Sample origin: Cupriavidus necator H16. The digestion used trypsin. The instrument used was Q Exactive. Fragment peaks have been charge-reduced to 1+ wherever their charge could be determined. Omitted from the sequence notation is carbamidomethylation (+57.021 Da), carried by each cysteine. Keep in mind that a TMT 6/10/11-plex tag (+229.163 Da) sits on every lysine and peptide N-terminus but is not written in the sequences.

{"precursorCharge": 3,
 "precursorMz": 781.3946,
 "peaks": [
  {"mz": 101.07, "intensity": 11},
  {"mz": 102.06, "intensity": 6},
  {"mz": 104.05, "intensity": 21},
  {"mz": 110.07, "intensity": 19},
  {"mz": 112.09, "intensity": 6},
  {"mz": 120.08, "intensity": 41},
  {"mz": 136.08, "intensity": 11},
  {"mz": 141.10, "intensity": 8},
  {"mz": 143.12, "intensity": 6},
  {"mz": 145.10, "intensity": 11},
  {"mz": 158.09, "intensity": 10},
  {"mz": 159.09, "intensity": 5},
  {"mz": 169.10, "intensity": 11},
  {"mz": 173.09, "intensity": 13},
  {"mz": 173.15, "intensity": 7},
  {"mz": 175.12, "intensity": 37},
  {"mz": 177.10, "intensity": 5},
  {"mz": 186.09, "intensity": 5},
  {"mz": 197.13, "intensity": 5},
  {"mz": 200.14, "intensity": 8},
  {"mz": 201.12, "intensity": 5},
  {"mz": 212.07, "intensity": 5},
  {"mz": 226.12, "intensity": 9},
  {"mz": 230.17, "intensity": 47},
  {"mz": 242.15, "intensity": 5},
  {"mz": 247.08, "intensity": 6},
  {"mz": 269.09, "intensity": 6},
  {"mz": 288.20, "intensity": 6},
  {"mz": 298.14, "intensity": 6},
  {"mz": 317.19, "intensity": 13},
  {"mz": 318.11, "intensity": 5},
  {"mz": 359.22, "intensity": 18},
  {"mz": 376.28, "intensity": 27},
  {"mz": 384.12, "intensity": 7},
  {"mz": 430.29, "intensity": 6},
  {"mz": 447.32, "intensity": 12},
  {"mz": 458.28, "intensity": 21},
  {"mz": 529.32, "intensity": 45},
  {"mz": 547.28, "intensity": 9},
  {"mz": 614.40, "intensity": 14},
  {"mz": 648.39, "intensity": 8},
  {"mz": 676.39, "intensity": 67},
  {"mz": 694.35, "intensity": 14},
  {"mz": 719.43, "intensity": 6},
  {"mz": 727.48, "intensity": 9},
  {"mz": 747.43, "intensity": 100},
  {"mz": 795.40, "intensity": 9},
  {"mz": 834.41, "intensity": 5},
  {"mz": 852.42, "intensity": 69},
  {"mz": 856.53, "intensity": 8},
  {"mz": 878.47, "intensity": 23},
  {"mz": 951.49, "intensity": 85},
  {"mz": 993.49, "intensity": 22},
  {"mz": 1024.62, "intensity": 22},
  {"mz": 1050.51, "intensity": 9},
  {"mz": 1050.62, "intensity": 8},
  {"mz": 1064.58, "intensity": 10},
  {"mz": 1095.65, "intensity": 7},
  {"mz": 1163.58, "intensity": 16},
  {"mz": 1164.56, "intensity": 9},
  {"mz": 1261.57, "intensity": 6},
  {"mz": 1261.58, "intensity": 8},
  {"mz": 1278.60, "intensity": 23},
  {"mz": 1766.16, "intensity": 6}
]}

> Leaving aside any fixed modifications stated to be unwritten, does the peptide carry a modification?
No, nothing to report.

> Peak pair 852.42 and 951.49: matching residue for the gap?
Delta = 99.07; match: valine (V) (residue mass 99.07).

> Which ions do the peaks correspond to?
- y1, 175.12
- y3, 317.19
- y5, 547.28
- y6, 694.35
- y7, 795.40
- y8, 852.42
- y9, 951.49
- y10, 1064.58
- b1, 359.22
- b2, 458.28
- b3, 529.32
- b4, 676.39
- b5, 747.43
- b6, 878.47
- b7, 993.49
- b8, 1050.51
- b9, 1164.56
- b10, 1278.60
- y1-NH3, 158.09
- y8-H2O, 834.41
- b10-NH3, 1261.57
- a2, 430.29
- a4, 648.39
- a5, 719.43
- int(MD), 247.08
- int(AMD), 318.11
- E immonium, 102.06
- M immonium, 104.05
- R-NH3 immonium, 112.09
- F immonium, 120.08
- tag ion, 230.17

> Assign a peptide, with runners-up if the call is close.
EVAFAMDGNNIVGTFTEAAR
Assignment confidence: confident